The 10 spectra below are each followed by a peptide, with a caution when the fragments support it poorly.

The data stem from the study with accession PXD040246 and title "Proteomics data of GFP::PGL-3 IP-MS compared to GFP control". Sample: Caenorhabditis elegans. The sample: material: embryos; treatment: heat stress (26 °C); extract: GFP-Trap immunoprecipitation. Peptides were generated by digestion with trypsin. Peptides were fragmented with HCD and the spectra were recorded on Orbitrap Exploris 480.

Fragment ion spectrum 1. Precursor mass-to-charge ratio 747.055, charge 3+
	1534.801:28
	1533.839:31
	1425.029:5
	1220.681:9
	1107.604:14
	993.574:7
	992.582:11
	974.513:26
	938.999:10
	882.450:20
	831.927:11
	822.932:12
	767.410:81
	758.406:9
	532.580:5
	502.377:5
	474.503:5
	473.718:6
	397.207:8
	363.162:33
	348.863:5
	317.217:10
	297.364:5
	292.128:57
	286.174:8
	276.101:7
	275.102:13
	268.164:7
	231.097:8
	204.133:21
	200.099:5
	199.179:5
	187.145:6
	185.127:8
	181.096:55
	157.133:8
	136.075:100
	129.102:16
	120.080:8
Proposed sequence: YQALTEPSELDTGKELFIK[+57.0215] [0.30] or YQALTEPSELDTGKE[+57.0215]LFIK [0.30] or YQALTEPSELDTGK[+57.0215]ELFIK [0.05]
Peaks accounted for, taking the likeliest candidate: 204.133: y1+ | 317.217: y2+ | 992.582: y8+ | 1107.604: y9+ | 1220.681: y10+ | 767.410: y13++ | 831.927: y14++ | 882.450: y15++ | 938.999: y16++ | 974.513: y17++ | 292.128: b2+ | 363.162: b3+ | 758.406: y13-H2O++ | 822.932: y14-H2O++ | 275.102: b2-NH3+ | 157.133: AL-CO internal | 185.127: AL internal | 231.097: TE internal | 268.164: ALT-H2O internal | 286.174: ALT internal | 120.080: F immonium | 136.075: Y immonium

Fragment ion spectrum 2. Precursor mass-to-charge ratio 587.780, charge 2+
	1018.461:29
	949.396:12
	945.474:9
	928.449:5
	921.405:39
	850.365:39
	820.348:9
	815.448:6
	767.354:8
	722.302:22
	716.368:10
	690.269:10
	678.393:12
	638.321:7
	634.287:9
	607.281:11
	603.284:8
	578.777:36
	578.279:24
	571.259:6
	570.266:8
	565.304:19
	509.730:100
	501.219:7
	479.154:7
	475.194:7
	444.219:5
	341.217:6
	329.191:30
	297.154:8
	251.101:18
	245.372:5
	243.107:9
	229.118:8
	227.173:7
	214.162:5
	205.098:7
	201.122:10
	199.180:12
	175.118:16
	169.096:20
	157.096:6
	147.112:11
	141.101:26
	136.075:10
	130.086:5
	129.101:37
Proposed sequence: GVPAQDYDGPR [0.99]
PTMs: none
Molecular formula: C50H75N15O18
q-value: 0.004
Protein's organism: Caenorhabditis elegans
Specificity: one end was not made by the enzyme
Peaks accounted for: 175.118: y1+ | 329.191: y3+ | 444.219: y4+ | 607.281: y5+ | 722.302: y6+ | 850.365: y7+ | 921.405: y8+ | 1018.461: y9+ | 509.730: y9++ | 157.096: b2+ | 501.219: y9-NH3++ | 129.101: a2+ | 141.101: PA-CO internal | 169.096: PA internal | 297.154: PAQ internal | 690.269: PAQDYD internal | 136.075: Y immonium

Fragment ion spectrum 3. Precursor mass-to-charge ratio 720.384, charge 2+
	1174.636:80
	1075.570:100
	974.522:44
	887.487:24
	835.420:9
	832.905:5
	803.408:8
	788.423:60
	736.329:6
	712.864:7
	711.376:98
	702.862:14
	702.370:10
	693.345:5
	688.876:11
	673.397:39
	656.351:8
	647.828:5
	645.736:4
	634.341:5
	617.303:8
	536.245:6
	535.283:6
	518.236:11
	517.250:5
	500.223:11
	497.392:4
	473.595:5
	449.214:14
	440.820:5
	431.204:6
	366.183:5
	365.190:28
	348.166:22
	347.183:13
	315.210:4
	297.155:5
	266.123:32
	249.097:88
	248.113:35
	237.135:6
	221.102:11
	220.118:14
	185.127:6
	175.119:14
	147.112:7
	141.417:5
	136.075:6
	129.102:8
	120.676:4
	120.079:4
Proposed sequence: QHVTSVN[+0.9840]GNLLTR [0.99]
PTMs: deamidation on N7
Molecular formula: C60H102N20O21
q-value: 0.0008
Protein's organism: Caenorhabditis elegans
Peaks accounted for: 175.119: y1+ | 673.397: y6+ | 788.423: y7+ | 887.487: y8+ | 974.522: y9+ | 1075.570: y10+ | 1174.636: y11+ | 656.351: y12++ | 266.123: b2+ | 365.190: b3+ | 248.113: b2-H2O+ | 249.097: b2-NH3+ | 347.183: b3-H2O+ | 348.166: b3-NH3+ | 449.214: b4-NH3+ | 536.245: b5-NH3+ | 517.250: b10-H2O++ | 711.376: parent-H2O++ | 237.135: HV internal

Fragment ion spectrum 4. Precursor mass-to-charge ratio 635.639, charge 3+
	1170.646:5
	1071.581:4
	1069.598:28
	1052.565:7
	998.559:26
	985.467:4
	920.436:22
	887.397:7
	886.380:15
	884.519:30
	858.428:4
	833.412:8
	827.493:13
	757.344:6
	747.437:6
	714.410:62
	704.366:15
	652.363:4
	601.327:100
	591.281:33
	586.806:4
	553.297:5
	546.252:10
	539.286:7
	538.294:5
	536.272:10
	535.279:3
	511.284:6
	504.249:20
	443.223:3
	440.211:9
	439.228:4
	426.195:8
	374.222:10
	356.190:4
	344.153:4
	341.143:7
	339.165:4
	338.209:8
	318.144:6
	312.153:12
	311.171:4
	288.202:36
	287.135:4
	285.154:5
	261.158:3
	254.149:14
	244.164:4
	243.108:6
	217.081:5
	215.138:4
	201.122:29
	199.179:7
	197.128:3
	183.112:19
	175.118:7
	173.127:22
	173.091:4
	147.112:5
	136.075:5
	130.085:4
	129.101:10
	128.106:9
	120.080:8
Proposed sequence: VW[+31.9898]LDPNEVSEISGANSR [0.90]
PTMs: dioxidation on W2
Molecular formula: C80H125N23O31
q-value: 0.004
Protein's organism: Caenorhabditis elegans
Peaks accounted for: 175.118: y1+ | 504.249: y5+ | 591.281: y6+ | 704.366: y7+ | 833.412: y8+ | 920.436: y9+ | 318.144: b2+ | 546.252: b4+ | 757.344: b6+ | 886.380: b7+ | 985.467: b8+ | 287.135: y6-H2O++

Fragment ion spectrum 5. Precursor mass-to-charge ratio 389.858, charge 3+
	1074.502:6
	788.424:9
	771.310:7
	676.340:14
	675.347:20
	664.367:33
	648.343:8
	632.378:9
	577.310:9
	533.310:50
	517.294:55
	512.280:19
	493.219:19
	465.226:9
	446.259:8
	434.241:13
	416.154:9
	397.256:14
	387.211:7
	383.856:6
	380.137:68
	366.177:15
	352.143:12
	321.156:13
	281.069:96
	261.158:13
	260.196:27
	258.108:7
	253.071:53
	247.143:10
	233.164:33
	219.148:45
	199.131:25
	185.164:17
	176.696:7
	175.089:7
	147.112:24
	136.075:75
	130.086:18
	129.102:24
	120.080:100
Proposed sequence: C[+39.9949]HVLYDHLK [0.75]
Peaks accounted for: 147.112: y1+ | 260.196: y2+ | 397.256: y3+ | 199.131: y3++ | 512.280: y4+ | 675.347: y5+ | 788.424: y6+ | 281.069: b2+ | 380.137: b3+ | 493.219: b4+ | 771.310: b6+ | 129.102: y1-H2O+ | 130.086: y1-NH3+ | 253.071: a2+ | 352.143: a3+ | 465.226: a4+ | 383.856: parent-H2O+++ | 366.177: DHL internal | 416.154: YDH internal | 136.075: Y immonium

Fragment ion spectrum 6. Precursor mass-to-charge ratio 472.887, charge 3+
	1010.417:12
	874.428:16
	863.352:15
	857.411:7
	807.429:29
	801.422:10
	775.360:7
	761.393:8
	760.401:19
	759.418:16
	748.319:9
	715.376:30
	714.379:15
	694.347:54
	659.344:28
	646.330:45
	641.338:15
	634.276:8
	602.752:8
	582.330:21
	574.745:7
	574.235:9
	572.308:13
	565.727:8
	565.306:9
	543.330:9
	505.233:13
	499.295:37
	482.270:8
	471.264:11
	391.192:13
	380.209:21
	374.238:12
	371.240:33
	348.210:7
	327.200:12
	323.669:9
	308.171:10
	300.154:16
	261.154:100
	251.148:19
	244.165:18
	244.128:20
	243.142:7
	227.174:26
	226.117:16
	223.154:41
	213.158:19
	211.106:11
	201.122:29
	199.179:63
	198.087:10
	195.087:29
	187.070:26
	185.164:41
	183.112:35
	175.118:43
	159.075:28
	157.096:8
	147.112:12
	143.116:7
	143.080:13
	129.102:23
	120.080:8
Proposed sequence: VLGHFN[+0.9840]NENSER [0.95]
PTMs: deamidation on N6
Molecular formula: C59H89N19O22
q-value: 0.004
Protein's organism: Caenorhabditis elegans
Peaks accounted for: 175.118: y1+ | 391.192: y3+ | 505.233: y4+ | 634.276: y5+ | 748.319: y6+ | 863.352: y7+ | 1010.417: y8+ | 574.235: y9++ | 602.752: y10++ | 213.158: b2+ | 565.727: y9-NH3++ | 185.164: a2+ | 120.080: F immonium

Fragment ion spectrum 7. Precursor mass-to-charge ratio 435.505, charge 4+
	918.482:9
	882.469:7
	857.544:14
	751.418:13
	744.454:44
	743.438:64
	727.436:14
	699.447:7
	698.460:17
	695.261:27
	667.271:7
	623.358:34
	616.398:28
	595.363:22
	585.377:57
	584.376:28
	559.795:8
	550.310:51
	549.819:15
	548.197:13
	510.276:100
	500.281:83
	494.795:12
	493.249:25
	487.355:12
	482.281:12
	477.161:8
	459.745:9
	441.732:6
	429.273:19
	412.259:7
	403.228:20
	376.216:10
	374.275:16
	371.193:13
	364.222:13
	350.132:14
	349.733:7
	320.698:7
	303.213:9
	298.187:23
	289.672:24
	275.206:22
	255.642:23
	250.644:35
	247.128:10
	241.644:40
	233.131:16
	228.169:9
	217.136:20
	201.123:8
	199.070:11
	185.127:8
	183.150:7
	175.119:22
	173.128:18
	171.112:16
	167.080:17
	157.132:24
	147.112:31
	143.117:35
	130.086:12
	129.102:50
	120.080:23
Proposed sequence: RVQS[-18.0106]GIQMLQEIVKK [0.80]
Peaks accounted for: 147.112: y1+ | 275.206: y2+ | 374.275: y3+ | 487.355: y4+ | 616.398: y5+ | 744.454: y6+ | 857.544: y7+ | 429.273: y7++ | 494.795: y8++ | 510.276: b5+ | 255.642: b5++ | 623.358: b6+ | 751.418: b7+ | 376.216: b7++ | 882.469: b8+ | 441.732: b8++ | 129.102: y1-H2O+ | 130.086: y1-NH3+ | 727.436: y6-NH3+ | 364.222: y6-NH3++ | 549.819: y9-H2O++ | 550.310: y9-NH3++ | 120.080: b2-NH3++ | 493.249: b5-NH3+ | 247.128: b5-NH3++ | 482.281: a5+ | 595.363: a6+ | 143.117: GI-CO internal | 171.112: GI internal | 228.169: VK internal | 371.193: LQE internal

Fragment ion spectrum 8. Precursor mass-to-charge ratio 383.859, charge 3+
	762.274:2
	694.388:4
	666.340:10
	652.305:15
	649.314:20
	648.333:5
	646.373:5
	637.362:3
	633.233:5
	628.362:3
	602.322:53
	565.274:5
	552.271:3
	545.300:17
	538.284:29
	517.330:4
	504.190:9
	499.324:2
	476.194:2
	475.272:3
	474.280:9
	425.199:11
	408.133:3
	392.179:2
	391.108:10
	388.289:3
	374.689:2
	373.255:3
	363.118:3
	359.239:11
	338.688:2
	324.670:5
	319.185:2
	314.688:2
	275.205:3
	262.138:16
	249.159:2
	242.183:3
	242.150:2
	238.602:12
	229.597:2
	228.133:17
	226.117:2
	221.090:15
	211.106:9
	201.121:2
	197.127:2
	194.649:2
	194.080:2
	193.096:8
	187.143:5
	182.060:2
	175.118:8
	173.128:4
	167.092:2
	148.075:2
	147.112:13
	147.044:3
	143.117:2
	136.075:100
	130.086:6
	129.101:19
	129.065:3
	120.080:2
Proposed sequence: M[+15.9949]C[+57.0215]T[-18.0106]IEELKK [0.35]
Peaks accounted for: 147.112: y1+ | 275.205: y2+ | 388.289: y3+ | 194.649: y3++ | 517.330: y4+ | 646.373: y5+ | 391.108: b3+ | 504.190: b4+ | 633.233: b5+ | 762.274: b6+ | 129.101: y1-H2O+ | 130.086: y1-NH3+ | 499.324: y4-H2O+ | 628.362: y5-H2O+ | 314.688: y5-H2O++ | 476.194: a4+

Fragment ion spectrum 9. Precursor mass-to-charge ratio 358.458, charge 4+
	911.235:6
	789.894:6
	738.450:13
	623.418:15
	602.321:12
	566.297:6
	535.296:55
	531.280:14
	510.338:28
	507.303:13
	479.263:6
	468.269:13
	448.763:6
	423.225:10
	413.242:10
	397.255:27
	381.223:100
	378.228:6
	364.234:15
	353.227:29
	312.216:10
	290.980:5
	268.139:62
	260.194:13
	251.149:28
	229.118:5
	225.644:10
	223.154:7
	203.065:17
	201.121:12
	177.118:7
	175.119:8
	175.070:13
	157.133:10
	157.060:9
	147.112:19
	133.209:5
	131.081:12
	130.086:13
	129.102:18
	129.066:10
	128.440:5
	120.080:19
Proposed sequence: [-18.0106]-ERLPGASDIIHIK [0.65]
Peaks accounted for: 147.112: y1+ | 260.194: y2+ | 397.255: y3+ | 510.338: y4+ | 623.418: y5+ | 312.216: y5++ | 738.450: y6+ | 413.242: y7++ | 448.763: y8++ | 268.139: b2+ | 381.223: b3+ | 535.296: b5+ | 129.102: y1-H2O+ | 130.086: y1-NH3+ | 468.269: y9-H2O++ | 353.227: a3+ | 507.303: a5+ | 129.066: GA internal | 175.070: SD-CO internal | 201.121: DI-CO internal | 203.065: SD internal | 223.154: IH-CO internal | 229.118: DI internal | 251.149: IH internal | 364.234: IIH internal | 479.263: DIIH internal

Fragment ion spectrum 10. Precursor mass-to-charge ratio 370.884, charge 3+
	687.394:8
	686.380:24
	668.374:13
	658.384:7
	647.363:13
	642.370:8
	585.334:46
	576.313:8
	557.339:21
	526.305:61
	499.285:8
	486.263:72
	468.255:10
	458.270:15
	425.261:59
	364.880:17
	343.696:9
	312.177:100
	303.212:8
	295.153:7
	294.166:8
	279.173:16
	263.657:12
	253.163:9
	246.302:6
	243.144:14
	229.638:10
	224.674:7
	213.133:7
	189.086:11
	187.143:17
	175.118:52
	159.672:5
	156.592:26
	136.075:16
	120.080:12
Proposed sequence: DFLKT[-18.0106]VLHR [0.50] or D[-18.0106]FLKTVLHR [0.35]
Protein's organism: Caenorhabditis elegans
Peaks accounted for, taking the likeliest candidate: 175.118: y1+ | 312.177: y2+ | 156.592: y2++ | 425.261: y3+ | 213.133: y3++ | 294.166: b5++ | 686.380: b6+ | 343.696: b6++ | 295.153: y2-NH3+ | 668.374: b6-H2O+ | 364.880: parent-H2O+++ | 120.080: F immonium